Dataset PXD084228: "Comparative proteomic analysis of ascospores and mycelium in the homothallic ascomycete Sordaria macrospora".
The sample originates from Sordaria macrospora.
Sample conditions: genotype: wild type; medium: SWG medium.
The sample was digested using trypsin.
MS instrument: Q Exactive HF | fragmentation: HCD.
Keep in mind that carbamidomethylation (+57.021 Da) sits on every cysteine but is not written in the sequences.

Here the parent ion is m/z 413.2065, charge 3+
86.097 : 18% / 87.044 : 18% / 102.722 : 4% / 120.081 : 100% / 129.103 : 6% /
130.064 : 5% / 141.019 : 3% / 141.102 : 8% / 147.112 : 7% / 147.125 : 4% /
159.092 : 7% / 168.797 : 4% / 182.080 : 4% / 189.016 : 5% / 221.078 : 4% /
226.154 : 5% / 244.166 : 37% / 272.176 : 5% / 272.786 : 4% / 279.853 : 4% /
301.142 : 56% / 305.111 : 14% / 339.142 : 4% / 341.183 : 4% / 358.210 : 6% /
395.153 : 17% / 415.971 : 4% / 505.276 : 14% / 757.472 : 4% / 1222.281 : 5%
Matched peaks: 147.112 -> y1+ +K, 244.166 -> y2+ +P, 358.210 -> y3+ +N, 505.276 -> y4+ +F, 129.103 -> y1-H2O+, 226.154 -> y2-H2O+, 341.183 -> y3-NH3+, 272.176 -> a2+, 86.097 -> imm. L/I, 120.081 -> imm. F, 159.092 -> imm. W
Best match: LWGDNFFNPK, probability 90%
Calculated mass: 1236.5928 Da | Precursor mass error: +4.0 ppm | Bonds covered: 4 of 9 | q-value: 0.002 | Order not fixed by the main ion series: L1-F6